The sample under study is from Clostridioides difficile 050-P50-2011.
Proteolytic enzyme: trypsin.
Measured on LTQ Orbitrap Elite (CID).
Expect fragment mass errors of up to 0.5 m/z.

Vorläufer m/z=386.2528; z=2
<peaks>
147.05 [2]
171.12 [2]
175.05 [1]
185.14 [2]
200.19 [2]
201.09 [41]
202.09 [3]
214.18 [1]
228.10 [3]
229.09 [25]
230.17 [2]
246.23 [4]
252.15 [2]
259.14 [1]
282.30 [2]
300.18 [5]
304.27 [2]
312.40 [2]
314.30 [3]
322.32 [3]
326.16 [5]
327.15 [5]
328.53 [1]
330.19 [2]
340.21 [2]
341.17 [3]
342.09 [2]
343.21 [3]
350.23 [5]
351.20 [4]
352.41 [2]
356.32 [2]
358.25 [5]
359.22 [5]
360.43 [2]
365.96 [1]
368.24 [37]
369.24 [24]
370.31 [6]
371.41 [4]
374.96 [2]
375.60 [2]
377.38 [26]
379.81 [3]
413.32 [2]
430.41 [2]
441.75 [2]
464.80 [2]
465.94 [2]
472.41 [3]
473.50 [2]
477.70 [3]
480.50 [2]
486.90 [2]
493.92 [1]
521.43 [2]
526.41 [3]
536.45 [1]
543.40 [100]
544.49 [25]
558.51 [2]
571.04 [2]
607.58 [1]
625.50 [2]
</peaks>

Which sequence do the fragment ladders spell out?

At charge 2+, a precursor m/z of 386.2528 gives a neutral mass of 770.491 Da.

Reading from the C-terminal end, the y series starts at water plus a proton (19.018):
y1 147.05: +128.03 = K/Q
y2 246.23: +99.18 = V
y4 472.41: +226.18 = a mass that would fit E + P, or L/I + L/I
y5 543.40: +70.99 = A
End of the y ladder to MH+: 228.10 = a mass that would fit D + L/I, or E + V, or M + P, or N + N

b ladder (N-terminus first), start = proton (1.007):
b2 229.09: +228.08 = a mass that would fit D + L/I, or E + V, or M + P, or N + N
b3 300.18: +71.09 = A
b? 625.50: +325.32 = a gap of unknown composition
Delta mass, final b ion to full peptide (MH+ minus water): 127.99 = K/Q

That gives (228.08 Da)A(226.18 Da)V(K/Q); these steps do not settle the rest.

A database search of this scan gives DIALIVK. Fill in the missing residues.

Gap 228.08 -> DI (228.111)
Gap 226.18 -> LI (226.168)
The whole peptide comes to 770.490 Da, against 770.491 measured.

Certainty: 99%
Annotated peaks: y1 +K 147.05 | y2 +V 246.23 | y4 +LI 472.41 | y5 +A 543.40 | b2 +DI 229.09 | b3 +A 300.18 | b6 +LIV 625.50 | a2 201.09 | parent-H2O++ 377.38 | y5 13C 544.49